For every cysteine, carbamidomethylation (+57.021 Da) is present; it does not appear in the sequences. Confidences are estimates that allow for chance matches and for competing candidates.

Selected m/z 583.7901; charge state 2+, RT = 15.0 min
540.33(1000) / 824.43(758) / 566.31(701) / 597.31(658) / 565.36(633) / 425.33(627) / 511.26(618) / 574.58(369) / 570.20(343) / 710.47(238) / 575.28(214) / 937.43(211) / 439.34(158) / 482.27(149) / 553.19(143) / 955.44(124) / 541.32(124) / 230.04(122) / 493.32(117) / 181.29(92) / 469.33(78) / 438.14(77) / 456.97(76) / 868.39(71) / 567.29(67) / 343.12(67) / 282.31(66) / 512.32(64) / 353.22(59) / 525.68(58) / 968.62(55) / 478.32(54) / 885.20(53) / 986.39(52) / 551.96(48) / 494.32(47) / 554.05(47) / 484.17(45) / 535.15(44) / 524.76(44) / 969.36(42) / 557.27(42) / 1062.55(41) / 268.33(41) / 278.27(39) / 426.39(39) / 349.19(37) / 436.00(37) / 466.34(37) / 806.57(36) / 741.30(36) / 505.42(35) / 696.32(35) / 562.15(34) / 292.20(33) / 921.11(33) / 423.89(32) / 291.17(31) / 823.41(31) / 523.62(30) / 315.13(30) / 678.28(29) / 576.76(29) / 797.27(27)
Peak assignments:
- y7, 824.43
- y5, 597.31
- prec-18^2+, 574.58
- b5, 570.20
- y6, 710.47
- y8, 937.43
- b4-18, 439.34
- y4, 482.27
- b5-17, 553.19
- b2, 230.04
- y1, 181.29
- b8-17, 868.39
- b3, 343.12
- y2, 282.31
- y3, 353.22
- b9, 986.39
- b5-17 iso1, 554.05
- b9-17, 969.36
- a3, 315.13
- b7-17, 797.27
Potential peptides:
* DNINIDEATR(+6.02)	99%
Modifications: a heavy SILAC label on R10
Calculated mass: 1165.5671 Da
Error: -1.2 ppm
Explained intensity: 39%
Bond coverage: 8 of 9
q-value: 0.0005
Protein match: Ras-related protein Rab-32 (Rab32, Q9CZE3)
Protein positions: 175-184
Order not fixed by the main ion series: D1-N2

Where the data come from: In terms of species, the sample is from Mus musculus. Conditions of this sample: strain: TtT/GF; material: cultured cells; silac mix: vehicle (light) and TGFβ (heavy); fraction: fraction 1. Digestion protease: trypsin. Instrument | LTQ Orbitrap. Fragment tolerance: 0.5 m/z.